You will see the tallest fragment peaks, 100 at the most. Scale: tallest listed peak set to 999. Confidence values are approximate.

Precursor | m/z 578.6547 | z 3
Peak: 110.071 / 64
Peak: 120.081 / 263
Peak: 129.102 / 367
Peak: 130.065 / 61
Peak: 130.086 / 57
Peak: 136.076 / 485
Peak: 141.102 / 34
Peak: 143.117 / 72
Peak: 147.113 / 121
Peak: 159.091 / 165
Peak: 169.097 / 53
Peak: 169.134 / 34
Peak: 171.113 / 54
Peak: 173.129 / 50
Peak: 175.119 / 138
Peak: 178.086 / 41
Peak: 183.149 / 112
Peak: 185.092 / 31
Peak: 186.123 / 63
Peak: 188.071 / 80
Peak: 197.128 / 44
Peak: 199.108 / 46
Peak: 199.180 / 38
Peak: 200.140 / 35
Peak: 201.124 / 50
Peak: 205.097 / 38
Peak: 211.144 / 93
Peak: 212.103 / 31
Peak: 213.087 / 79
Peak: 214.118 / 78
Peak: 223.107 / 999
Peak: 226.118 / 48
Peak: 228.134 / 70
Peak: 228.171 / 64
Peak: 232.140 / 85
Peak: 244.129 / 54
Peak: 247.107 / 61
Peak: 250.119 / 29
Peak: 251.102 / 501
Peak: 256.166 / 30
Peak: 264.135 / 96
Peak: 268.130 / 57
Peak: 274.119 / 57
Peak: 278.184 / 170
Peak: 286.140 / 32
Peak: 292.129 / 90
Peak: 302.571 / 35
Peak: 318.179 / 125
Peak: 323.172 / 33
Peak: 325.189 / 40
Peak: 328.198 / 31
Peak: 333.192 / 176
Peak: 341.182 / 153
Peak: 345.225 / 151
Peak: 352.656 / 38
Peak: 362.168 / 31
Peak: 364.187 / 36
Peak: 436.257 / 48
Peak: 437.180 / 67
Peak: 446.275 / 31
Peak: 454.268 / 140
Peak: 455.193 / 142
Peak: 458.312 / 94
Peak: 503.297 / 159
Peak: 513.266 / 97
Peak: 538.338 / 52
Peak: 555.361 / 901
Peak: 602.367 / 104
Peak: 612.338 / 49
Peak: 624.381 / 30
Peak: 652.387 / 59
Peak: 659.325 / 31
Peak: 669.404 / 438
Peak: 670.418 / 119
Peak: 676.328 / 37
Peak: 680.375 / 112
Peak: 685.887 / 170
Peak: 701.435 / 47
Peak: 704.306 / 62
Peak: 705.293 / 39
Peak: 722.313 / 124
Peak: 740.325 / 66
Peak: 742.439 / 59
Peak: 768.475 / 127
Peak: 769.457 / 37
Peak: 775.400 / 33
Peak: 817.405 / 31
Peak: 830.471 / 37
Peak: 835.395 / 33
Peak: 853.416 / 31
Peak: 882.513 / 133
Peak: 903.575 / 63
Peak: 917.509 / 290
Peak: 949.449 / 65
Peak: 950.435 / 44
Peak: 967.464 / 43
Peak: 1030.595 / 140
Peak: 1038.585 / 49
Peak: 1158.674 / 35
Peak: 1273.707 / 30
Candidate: SYLPDKISEVVGLWK
Confidence: 99%
Runners-up: none
Monoisotopic mass: 1732.9400 Da
Matched intensity: 40%
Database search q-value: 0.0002
Protein match: General transcription factor IIE subunit 1 (GEV33_010500, A0A8J6HDN9)
Location: 683-697
Protein's organism: Tenebrio molitor
Stretches of unproven order: S1-Y2, D5-K6
Assigned peaks: 129.102 -> y1-18; 130.086 -> y1-17; 136.076 -> imm(Y); 147.113 -> y1; 159.091 -> imm(W); 223.107 -> a2; 251.102 -> b2; 256.166 -> internal-VVG; 333.192 -> y2; 341.182 -> internal-PDK; 364.187 -> b3; 446.275 -> y3; 454.268 -> internal-LPDK; 503.297 -> y4; 602.367 -> y5; 685.887 -> y12(2+); 701.435 -> y6; 830.471 -> y7; 917.509 -> y8; 1030.595 -> y9; 1273.707 -> y11
Apparently also in the isolation window: QYYPTSLNVNPLLGR (3+, m/z 578.98): 175.119 -> y1; 232.140 -> y2; 292.129 -> b2; 345.225 -> y3; 455.193 -> b3; 458.312 -> y4; 555.361 -> y5; 669.404 -> y6; 740.325 -> b6; 768.475 -> y7; 882.513 -> y8

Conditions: The sample under study is from Tenebrio molitor. Proteolysis: trypsin. Spectra were acquired by HCD fragmentation; the instrument was Q Exactive HF.